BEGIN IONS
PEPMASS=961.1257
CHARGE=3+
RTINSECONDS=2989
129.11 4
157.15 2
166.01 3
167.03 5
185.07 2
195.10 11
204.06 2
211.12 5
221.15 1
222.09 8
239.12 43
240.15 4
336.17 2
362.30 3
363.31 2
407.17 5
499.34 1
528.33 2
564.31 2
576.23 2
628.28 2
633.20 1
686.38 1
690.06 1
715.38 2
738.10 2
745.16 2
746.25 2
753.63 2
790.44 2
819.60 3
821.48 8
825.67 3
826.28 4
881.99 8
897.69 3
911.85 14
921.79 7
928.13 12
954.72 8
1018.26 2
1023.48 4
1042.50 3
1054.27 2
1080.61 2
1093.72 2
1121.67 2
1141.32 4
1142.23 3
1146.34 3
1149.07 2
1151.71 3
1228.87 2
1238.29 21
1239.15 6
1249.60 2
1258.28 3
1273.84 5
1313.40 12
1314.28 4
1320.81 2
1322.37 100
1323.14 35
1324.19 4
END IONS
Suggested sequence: THPAPSMGSLRNEFWFSDGSLSDKSK - fairly high, 90%
Modified residues: none; Chemical formula: C126H189N35O41S; Calculated mass: 2880.3501 Da; Cleavages seen: 10 of 25; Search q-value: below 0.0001; Source protein: Signal-induced proliferation-associated 1-like protein 2 (Sipa1l2, Q80TE4); Protein positions: 1533-1558; Protein's organism: Mus musculus; Neutral mass: 2880.355 Da
Peak identities: 362.30 y3+ | 564.31 y5+ | 821.48 y8+ | 1023.48 y10+ | 1080.61 y19++ | 1146.34 y20++ | 1238.29 y22++ | 1273.84 y23++ | 1322.37 y24++ | 881.99 y24+++ | 239.12 b2+ | 336.17 b3+ | 407.17 b4+ | 204.06 b4++ | 1249.60 b12+ | 129.11 y1-H2O+ | 1313.40 y24-H2O++ | 195.10 b4-H2O++ | 211.12 a2+

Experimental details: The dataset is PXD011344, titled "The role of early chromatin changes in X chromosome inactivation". Material from Mus musculus was analysed. Experimental condition: strain: TX1072 female embryonic stem cell line or derived clone; material: embryonic stem cell nuclear extract; extract: anti-FLAG immunoprecipitation, on-bead digest. The protein sample was treated with trypsin for digestion. Setup: Orbitrap Fusion, HCD. Fragment masses are of low resolution, good to about 0.5 m/z.